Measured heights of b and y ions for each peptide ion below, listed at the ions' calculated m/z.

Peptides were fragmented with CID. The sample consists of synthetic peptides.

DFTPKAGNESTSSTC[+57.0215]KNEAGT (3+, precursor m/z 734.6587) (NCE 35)
	717.357 1.00 <b(7)>
	1013.445 0.78 <b(19)++>
	977.926 0.50 <b(18)++>
	1041.955 0.21 <b(20)++>
	364.150 0.09 <b(3)>
	970.437 0.09 <y(19)++>
	618.281 0.08 <b(12)++>
	880.383 0.06 <y(8)>
	619.305 0.06 <y(6)>
	913.405 0.06 <b(17)++>
	712.320 0.06 <b(14)++>
	779.335 0.05 <y(7)>
	792.336 0.05 <b(15)++>
	967.415 0.05 <y(9)>
	856.383 0.04 <b(16)++>
	661.797 0.04 <b(13)++>
	919.913 0.04 <y(18)++>
	1047.474 0.04 <b(10)>
	960.442 0.03 <b(9)>
	263.103 0.02 <b(2)>
	1322.586 0.02 <b(13)>
	377.167 0.02 <y(4)>
	621.767 0.02 <y(12)++>
	1054.447 0.02 <y(10)>
	1235.554 0.02 <b(12)>
	527.727 0.02 <y(10)++>
	524.241 0.02 <b(10)++>
	871.386 0.01 <y(17)++>
	1148.522 0.01 <b(11)>
	484.211 0.01 <y(9)++>
	491.210 0.01 <y(5)>
	589.298 0.01 <b(5)>
	480.725 0.01 <b(9)++>
	578.251 0.01 <y(11)++>
	461.203 0.01 <b(4)>
	390.171 0.01 <y(7)++>
	1043.971 0.01 <y(20)++>
	807.339 0.01 <y(16)++>
	743.310 0.01 <y(14)++>
	574.765 0.01 <b(11)++>
	1155.495 0.01 <y(11)>
	416.203 0.01 <b(8)++>
	248.124 0.01 <y(3)>
	1423.634 0.01 <b(14)>
	1583.664 0.01 <b(15)>

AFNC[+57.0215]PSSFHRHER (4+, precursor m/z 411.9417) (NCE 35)
	576.786 1.00 <y(9)++>
	525.241 0.34 <y(12)+++>
	438.204 0.28 <y(10)+++>
	219.113 0.23 <b(2)>
	484.744 0.09 <y(7)++>
	656.802 0.05 <y(10)++>
	441.220 0.04 <y(3)>
	441.228 0.04 <y(6)++>
	493.186 0.04 <b(4)>
	476.218 0.03 <y(11)+++>
	528.260 0.03 <y(8)++>
	367.694 0.02 <y(5)++>
	333.156 0.02 <b(3)>
	175.119 0.01 <y(1)>
	490.883 0.01 <b(12)+++>
	402.182 0.01 <b(10)+++>
	323.499 0.01 <y(7)+++>
	299.164 0.01 <y(4)++>
	294.488 0.01 <y(6)+++>
	221.114 0.01 <y(3)++>
	245.465 0.01 <y(5)+++>
	590.239 0.01 <b(5)>
	352.509 0.01 <y(8)+++>
	713.823 0.01 <y(11)++>
	447.868 0.01 <b(11)+++>
	764.303 0.01 <b(7)>
	677.271 0.01 <b(6)>
	597.322 0.01 <y(4)>
	152.584 0.01 <y(2)++>
	881.449 0.01 <y(6)>
	735.820 0.01 <b(12)++>
	671.299 0.01 <b(11)++>
	911.372 0.01 <b(8)>

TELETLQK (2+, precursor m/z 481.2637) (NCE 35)
	731.430 1.00 <y(6)>
	231.098 0.64 <b(2)>
	618.346 0.37 <y(5)>
	489.303 0.15 <y(4)>
	344.182 0.12 <b(3)>
	815.415 0.05 <b(7)>
	366.219 0.03 <y(6)++>
	388.255 0.03 <y(3)>
	687.356 0.03 <b(6)>
	275.171 0.02 <y(2)>
	860.472 0.02 <y(7)>
	147.113 0.02 <y(1)>
	574.272 0.01 <b(5)>
	430.740 0.01 <y(7)++>
	309.676 0.01 <y(5)++>
	245.155 0.01 <y(4)++>

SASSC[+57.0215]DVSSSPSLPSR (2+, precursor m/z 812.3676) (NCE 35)
	656.373 1.00 <y(6)>
	359.204 0.89 <y(3)>
	1265.531 0.73 <b(13)>
	917.469 0.69 <y(9)>
	794.299 0.44 <b(8)>
	743.405 0.39 <y(7)>
	968.363 0.26 <b(10)>
	830.437 0.25 <y(8)>
	707.266 0.21 <b(7)>
	733.333 0.14 <y(14)++>
	881.331 0.12 <b(9)>
	1016.537 0.10 <y(10)>
	1131.564 0.09 <y(11)>
	472.288 0.08 <y(4)>
	1291.595 0.06 <y(12)>
	608.198 0.05 <b(6)>
	1152.447 0.04 <b(12)>
	559.320 0.03 <y(5)>
	1449.616 0.02 <b(15)>
	646.301 0.02 <y(12)++>
	768.852 0.02 <y(15)++>
	493.171 0.02 <b(5)>
	1378.627 0.01 <y(13)>
	1362.584 0.01 <b(14)>
	1065.415 0.01 <b(11)>
	262.151 0.01 <y(2)>
	1465.659 0.01 <y(14)>
	333.140 0.01 <b(4)>
	246.108 0.01 <b(3)>
	459.238 0.01 <y(9)++>
	566.286 0.01 <y(11)++>
	508.772 0.01 <y(10)++>

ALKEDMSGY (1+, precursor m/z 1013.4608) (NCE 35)
	829.340 1.00 <y(7)>
	688.333 0.76 <b(6)>
	775.365 0.75 <b(7)>
	832.387 0.63 <b(8)>
	557.293 0.43 <b(5)>
	442.266 0.29 <b(4)>
	701.245 0.13 <y(6)>
	942.424 0.07 <y(8)>
	572.202 0.04 <y(5)>
	457.175 0.03 <y(4)>
	313.223 0.03 <b(3)>
	326.135 0.01 <y(3)>

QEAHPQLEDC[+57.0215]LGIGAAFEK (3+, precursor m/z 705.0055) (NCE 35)
	792.425 1.00 <y(8)>
	622.320 0.96 <y(6)>
	661.296 0.53 <b(11)++>
	824.406 0.36 <y(15)++>
	746.348 0.31 <b(13)++>
	689.806 0.31 <b(12)++>
	735.404 0.22 <y(7)>
	604.754 0.18 <b(10)++>
	905.509 0.17 <y(9)>
	494.261 0.15 <y(4)>
	565.298 0.14 <y(5)>
	983.952 0.12 <b(18)++>
	655.308 0.12 <y(12)++>
	774.859 0.11 <b(14)++>
	845.896 0.10 <b(16)++>
	810.378 0.10 <b(15)++>
	423.224 0.10 <y(3)>
	928.454 0.09 <y(17)++>
	919.431 0.09 <b(17)++>
	590.787 0.08 <y(11)++>
	533.273 0.08 <y(10)++>
	691.316 0.07 <b(6)>
	1065.540 0.07 <y(10)>
	563.257 0.06 <b(5)>
	1180.567 0.06 <y(11)>
	933.442 0.06 <b(8)>
	804.400 0.05 <b(7)>
	453.258 0.05 <y(9)++>
	467.225 0.05 <b(8)++>
	1048.469 0.04 <b(9)>
	258.108 0.04 <b(2)>
	1208.500 0.04 <b(10)>
	466.204 0.04 <b(4)>
	276.155 0.03 <y(2)>
	368.205 0.02 <y(7)++>
	329.146 0.02 <b(3)>
	1309.609 0.01 <y(12)>
	346.162 0.01 <b(6)++>
	1378.606 0.01 <b(12)>
	1422.693 0.01 <y(13)>
	282.132 0.01 <b(5)++>
	283.153 0.01 <y(5)++>
	1321.584 0.01 <b(11)>
	1647.805 0.01 <y(15)>
	212.116 0.01 <y(3)++>

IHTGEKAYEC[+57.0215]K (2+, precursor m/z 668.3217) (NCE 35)
	1085.493 1.00 <y(9)>
	1029.500 0.40 <b(9)>
	251.150 0.38 <b(2)>
	611.780 0.38 <y(10)++>
	984.445 0.35 <y(8)>
	307.143 0.27 <y(2)>
	595.269 0.15 <b(10)++>
	543.250 0.13 <y(9)++>
	798.381 0.13 <y(6)>
	352.198 0.09 <b(3)>
	538.262 0.09 <b(5)>
	900.457 0.07 <b(8)>
	599.249 0.07 <y(4)>
	1189.531 0.07 <b(10)>
	436.186 0.04 <y(3)>
	927.424 0.03 <y(7)>
	737.394 0.03 <b(7)>
	369.201 0.02 <b(7)++>
	464.216 0.02 <y(7)++>
	492.726 0.01 <y(8)++>
	409.219 0.01 <b(4)>
	1222.552 0.01 <y(10)>
	399.694 0.01 <y(6)++>
	670.286 0.01 <y(5)>
	450.732 0.01 <b(8)++>

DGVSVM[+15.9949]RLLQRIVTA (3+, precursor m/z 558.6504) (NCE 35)
	742.424 1.00 <b(13)++>
	792.948 0.31 <b(14)++>
	701.914 0.29 <y(12)++>
	692.890 0.16 <b(12)++>
	658.398 0.11 <y(11)++>
	608.863 0.11 <y(10)++>
	687.415 0.10 <y(6)>
	494.268 0.08 <b(9)++>
	191.103 0.06 <y(2)>
	751.448 0.04 <y(13)++>
	636.348 0.04 <b(11)++>
	437.726 0.03 <b(8)++>
	800.499 0.03 <y(7)>
	535.346 0.03 <y(9)++>
	272.124 0.02 <b(3)>
	458.225 0.02 <b(5)>
	779.958 0.01 <y(14)++>
	381.184 0.01 <b(7)++>
	761.361 0.01 <b(7)>
	290.171 0.01 <y(3)>
	173.056 0.01 <b(2)>
	359.156 0.01 <b(4)>
	457.295 0.01 <y(8)++>
	874.445 0.01 <b(8)>
	913.583 0.01 <y(8)>
	400.753 0.01 <y(7)++>
	403.255 0.01 <y(4)>
	344.211 0.01 <y(6)++>
	605.260 0.01 <b(6)>
	987.529 0.01 <b(9)>
	280.182 0.01 <y(5)++>
	559.356 0.01 <y(5)>
	1483.841 0.01 <b(13)>

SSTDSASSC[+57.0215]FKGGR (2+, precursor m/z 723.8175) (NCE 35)
	898.420 1.00 <y(8)>
	528.748 0.90 <y(10)++>
	636.762 0.58 <b(13)++>
	636.786 0.58 <y(12)++>
	811.388 0.48 <y(7)>
	969.457 0.40 <y(9)>
	289.162 0.34 <y(3)>
	1056.489 0.28 <y(10)>
	564.325 0.26 <y(5)>
	586.262 0.23 <y(11)++>
	417.257 0.19 <y(4)>
	680.302 0.15 <y(13)++>
	1171.516 0.13 <y(11)>
	478.178 0.11 <b(5)>
	485.232 0.08 <y(9)++>
	449.714 0.08 <y(8)++>
	1158.473 0.08 <b(11)>
	549.215 0.07 <b(6)>
	1272.516 0.06 <b(13)>
	1272.564 0.06 <y(12)>
	391.146 0.06 <b(4)>
	1030.378 0.06 <b(10)>
	636.247 0.05 <b(7)>
	1215.495 0.04 <b(12)>
	232.140 0.04 <y(2)>
	883.310 0.02 <b(9)>
	276.119 0.02 <b(3)>
	406.198 0.01 <y(7)++>
	608.251 0.01 <b(12)++>

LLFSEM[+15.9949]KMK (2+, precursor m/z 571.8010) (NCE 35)
	458.717 1.00 <y(7)++>
	916.427 0.86 <y(7)>
	769.358 0.36 <y(6)>
	553.284 0.34 <y(4)>
	515.259 0.26 <y(8)++>
	227.175 0.19 <b(2)>
	996.489 0.14 <b(8)>
	682.326 0.10 <y(5)>
	865.449 0.05 <b(7)>
	374.244 0.05 <b(3)>
	498.748 0.04 <b(8)++>
	461.276 0.04 <b(4)>
	278.153 0.03 <y(2)>
	737.354 0.03 <b(6)>
	385.183 0.03 <y(6)++>
	406.248 0.03 <y(3)>
	1029.511 0.02 <y(8)>
	590.318 0.02 <b(5)>
	433.228 0.01 <b(7)++>
	277.145 0.01 <y(4)++>